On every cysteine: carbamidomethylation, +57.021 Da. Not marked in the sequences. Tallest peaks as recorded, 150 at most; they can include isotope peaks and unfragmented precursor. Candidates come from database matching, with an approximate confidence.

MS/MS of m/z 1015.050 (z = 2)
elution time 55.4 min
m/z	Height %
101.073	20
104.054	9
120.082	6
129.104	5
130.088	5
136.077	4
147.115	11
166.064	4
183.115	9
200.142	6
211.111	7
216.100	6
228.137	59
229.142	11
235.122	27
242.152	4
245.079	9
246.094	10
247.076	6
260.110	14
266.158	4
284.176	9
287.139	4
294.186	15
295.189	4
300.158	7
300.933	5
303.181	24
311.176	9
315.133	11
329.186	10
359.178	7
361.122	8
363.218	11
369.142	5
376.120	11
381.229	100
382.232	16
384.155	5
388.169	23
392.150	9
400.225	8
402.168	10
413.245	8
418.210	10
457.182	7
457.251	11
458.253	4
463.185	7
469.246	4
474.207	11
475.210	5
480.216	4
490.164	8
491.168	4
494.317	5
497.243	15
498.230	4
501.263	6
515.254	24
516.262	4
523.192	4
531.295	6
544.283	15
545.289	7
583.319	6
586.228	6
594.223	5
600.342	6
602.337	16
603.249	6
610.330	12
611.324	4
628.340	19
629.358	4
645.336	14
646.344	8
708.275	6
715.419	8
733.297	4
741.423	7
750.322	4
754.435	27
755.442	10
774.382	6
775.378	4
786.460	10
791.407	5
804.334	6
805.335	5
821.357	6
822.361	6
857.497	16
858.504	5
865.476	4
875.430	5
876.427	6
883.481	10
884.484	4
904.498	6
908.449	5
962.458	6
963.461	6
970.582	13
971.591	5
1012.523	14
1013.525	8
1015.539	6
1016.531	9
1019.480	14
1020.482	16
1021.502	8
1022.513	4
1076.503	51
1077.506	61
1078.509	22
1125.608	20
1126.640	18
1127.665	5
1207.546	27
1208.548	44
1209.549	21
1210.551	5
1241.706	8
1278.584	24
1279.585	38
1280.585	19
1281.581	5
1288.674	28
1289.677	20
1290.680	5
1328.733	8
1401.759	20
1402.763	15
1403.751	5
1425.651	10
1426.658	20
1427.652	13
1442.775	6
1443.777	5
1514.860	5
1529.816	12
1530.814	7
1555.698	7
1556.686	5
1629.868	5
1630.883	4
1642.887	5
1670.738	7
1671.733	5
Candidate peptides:
* MQQLSNSNGVIAALAIDQR, probable
PTMs: none | Chemical formula: C84H145N27O29S | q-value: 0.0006 | Neutral mass: 2028.085 Da | Order taken from the database: M1-Q2, L4-V10, Q18-R19
Peaks accounted for: 101.073 imm Q; 104.054 imm M; 260.110 b2; 303.181 y2; 388.169 b3; 418.210 y3; 531.295 y4; 602.337 y5; 715.419 y6; 786.460 y7; 857.497 y8; 858.504 y8 13C; 970.582 y9; 971.591 y9 13C
Probable co-eluting peptide: LNMDEFAMGGSTETSYFK [z=2] - 147.115 y1; 228.137 b2; 294.186 y2; 359.178 b3; 457.251 y3; 474.207 b4; 544.283 y4; 603.249 b5; 645.336 y5; 750.322 b6; 774.382 y6; 821.357 b7; 875.430 y7; 962.458 y8; 1019.480 y9; 1076.503 y10; 1207.546 y11; 1278.584 y12; 1425.651 y13

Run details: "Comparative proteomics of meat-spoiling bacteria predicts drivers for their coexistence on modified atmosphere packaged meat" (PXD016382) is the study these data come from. Sample conditions: material: bacterial cells; medium: meat simulation medium; time: exponential growth phase. The enzyme used for digestion was trypsin. Mass spectrometer: Q Exactive HF-X. Fragmentation method: HCD.